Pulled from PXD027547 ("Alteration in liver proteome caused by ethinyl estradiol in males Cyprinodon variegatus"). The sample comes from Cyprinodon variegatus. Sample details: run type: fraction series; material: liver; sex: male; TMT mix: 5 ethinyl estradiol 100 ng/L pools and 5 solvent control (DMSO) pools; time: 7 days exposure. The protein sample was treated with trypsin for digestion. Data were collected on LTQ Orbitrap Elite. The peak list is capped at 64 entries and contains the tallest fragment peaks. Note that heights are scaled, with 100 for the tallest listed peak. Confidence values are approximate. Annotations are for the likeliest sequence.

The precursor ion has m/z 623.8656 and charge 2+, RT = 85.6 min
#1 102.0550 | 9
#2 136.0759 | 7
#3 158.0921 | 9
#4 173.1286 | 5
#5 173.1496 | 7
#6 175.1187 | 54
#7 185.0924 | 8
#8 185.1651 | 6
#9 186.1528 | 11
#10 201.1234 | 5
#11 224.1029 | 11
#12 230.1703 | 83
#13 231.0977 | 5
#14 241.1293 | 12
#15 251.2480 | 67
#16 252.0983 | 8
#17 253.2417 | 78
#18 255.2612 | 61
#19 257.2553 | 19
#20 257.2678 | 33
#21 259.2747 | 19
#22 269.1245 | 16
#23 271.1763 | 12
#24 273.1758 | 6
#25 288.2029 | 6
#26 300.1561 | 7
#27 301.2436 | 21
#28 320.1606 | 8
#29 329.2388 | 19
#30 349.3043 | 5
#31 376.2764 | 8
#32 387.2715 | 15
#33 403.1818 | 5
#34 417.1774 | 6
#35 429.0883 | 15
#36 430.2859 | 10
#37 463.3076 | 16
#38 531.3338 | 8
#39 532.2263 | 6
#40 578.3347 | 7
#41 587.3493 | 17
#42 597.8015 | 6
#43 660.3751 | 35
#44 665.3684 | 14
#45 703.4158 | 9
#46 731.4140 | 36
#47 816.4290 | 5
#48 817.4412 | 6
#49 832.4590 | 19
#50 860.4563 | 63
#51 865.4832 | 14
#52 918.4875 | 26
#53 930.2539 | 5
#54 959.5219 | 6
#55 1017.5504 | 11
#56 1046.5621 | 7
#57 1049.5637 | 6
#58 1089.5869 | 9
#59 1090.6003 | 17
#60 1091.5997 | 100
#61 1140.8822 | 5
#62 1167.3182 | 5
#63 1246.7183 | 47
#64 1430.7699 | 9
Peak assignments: 175.12 y1 +R | 288.20 y2 +L | 387.27 y3 +V | 587.35 y5 +AE | 817.44 y7 +TE | 918.49 y8 +T | 329.24 b1 +[+229.1629]-V | 430.29 b2 +T | 531.33 b3 +T | 660.38 b4 +E | 731.41 b5 +A | 860.46 b6 +E | 959.52 b7 +V | 158.09 y1-NH3 | 271.18 y2-NH3 | 301.24 a1 | 703.42 a5 | 832.46 a6 | 1246.72 precursor | 300.16 int. AEV | 403.18 int. TTEA | 102.06 imm E | 230.17 tag ion
Rank 1: [+229.1629]-VTTEAEVLR
Reliability: confident, 99%
PTMs: a TMT 6/10/11-plex tag on the N-terminus | Formula: C51[13C]4H96N13[15N]O18 | Error: +2.8 ppm | Organism: Cyprinodon variegatus | Precursor neutral mass: 1245.717 Da | Stretches of unproven order: none